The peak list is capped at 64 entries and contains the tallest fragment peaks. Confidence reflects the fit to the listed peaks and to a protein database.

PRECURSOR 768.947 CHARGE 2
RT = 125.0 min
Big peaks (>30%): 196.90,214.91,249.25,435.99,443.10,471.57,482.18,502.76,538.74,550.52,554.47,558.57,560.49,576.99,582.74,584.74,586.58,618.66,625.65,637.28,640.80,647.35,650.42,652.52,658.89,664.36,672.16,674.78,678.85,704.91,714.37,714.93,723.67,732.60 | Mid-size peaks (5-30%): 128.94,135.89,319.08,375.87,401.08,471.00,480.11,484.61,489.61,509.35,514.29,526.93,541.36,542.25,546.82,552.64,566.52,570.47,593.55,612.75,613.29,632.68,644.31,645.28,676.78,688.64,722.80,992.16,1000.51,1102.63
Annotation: {"y4": 443.10, "y6-H2O": 637.28, "y5": 542.25, "b7-H2O": 566.52}
Peptide: GLGAALTNALLVPGNR - 60%

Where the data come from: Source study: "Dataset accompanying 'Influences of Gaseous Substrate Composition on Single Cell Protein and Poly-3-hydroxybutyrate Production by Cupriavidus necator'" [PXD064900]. Source species: Cupriavidus necator H16. Sample details: strain: H16 (ATCC 17699); material: cell pellet; medium: defined minimal medium DSM 55 modified. Cleavage enzyme: trypsin. Which instrument? Orbitrap Fusion Lumos. MS2 resolution: low (0.5 m/z tolerance).